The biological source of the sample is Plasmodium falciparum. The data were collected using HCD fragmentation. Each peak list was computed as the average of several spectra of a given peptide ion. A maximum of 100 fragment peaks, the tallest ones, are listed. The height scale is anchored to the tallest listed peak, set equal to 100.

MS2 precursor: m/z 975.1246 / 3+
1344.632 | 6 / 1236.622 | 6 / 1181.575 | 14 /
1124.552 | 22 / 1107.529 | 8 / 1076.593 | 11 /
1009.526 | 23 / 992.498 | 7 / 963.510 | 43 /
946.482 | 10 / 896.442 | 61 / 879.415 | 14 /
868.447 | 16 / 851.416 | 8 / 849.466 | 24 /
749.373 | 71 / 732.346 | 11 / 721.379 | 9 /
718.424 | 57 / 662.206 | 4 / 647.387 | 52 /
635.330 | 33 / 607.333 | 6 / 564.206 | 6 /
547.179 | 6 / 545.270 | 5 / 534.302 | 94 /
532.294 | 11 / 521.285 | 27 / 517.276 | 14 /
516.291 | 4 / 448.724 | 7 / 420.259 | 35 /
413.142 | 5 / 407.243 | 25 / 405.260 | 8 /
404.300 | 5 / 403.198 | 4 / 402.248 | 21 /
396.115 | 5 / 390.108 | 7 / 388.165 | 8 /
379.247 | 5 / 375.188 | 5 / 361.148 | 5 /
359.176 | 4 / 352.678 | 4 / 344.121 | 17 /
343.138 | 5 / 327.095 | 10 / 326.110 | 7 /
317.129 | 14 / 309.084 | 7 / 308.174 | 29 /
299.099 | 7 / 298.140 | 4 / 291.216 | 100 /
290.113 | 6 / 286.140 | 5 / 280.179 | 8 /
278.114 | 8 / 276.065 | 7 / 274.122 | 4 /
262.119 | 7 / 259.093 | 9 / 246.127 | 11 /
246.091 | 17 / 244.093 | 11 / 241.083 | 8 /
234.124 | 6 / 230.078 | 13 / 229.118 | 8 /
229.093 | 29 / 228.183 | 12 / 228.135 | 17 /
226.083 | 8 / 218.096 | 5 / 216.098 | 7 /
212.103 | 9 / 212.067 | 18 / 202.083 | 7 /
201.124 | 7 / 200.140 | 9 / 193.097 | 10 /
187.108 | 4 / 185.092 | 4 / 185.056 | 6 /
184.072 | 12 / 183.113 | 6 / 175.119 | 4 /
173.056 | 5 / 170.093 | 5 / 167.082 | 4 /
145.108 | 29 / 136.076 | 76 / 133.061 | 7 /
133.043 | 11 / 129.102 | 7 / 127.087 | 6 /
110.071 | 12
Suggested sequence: (itraq4)-YVNNNFLDGYNNDC(cam)INMAINEK(itraq4), probability 99%
PTMs: an iTRAQ 4-plex tag on the N-terminus, carbamidomethylation on C14 and an iTRAQ 4-plex tag on K22
Formula: C120[13C]6H191N33[15N]2O41S2
Monoisotopic mass: 2922.3520 Da
Intensity explained: 82%
Bond coverage: 19 of 21
Stretches of unproven order: N11-D13
What each peak is: imm. C(cam) = 133.04 | imm. Y = 136.08 | whole tag = 145.11 | DG internal = 173.06 | IN-CO internal = 200.14 | LD-CO internal = 201.12 | ND-CO internal = 202.08 | NE-CO internal = 216.10 | NM-CO internal = 218.10 | NE-H2O internal = 226.08 | IN internal = 228.14 | NN internal = 229.09 | LD internal = 229.12 | ND internal = 230.08 | NF-CO internal = 234.12 | NE internal = 244.09 | NM internal = 246.09 | C(cam)I-CO internal = 246.13 | NF internal = 262.12 | C(cam)I internal = 274.12 | DC(cam) internal = 276.07 | YN internal = 278.11 | a1 = 280.18 | LDG internal = 286.14 | y1 = 291.22 | b1 = 308.17 | NMA internal = 317.13 | NNN internal = 343.14 | NND internal = 344.12 | INM internal = 359.18 | a2 = 379.25 | C(cam)IN internal = 388.17 | NDC(cam) internal = 390.11 | y2-H2O = 402.25 | b2 = 407.24 | y2 = 420.26 | y3-H2O = 516.29 | y3-NH3 = 517.28 | b3 = 521.29 | y3 = 534.30 | a4 = 607.33 | b4 = 635.33 | y4 = 647.39 | y5 = 718.42 | a5 = 721.38 | b5-NH3 = 732.35 | b5 = 749.37 | y6 = 849.47 | a6 = 868.45 | b6-NH3 = 879.42 | b6 = 896.44 | y7-NH3 = 946.48 | y7 = 963.51 | b7-NH3 = 992.50 | b7 = 1009.53 | y8 = 1076.59 | b8-NH3 = 1107.53 | b8 = 1124.55 | b9 = 1181.58 | y9 = 1236.62 | b10 = 1344.63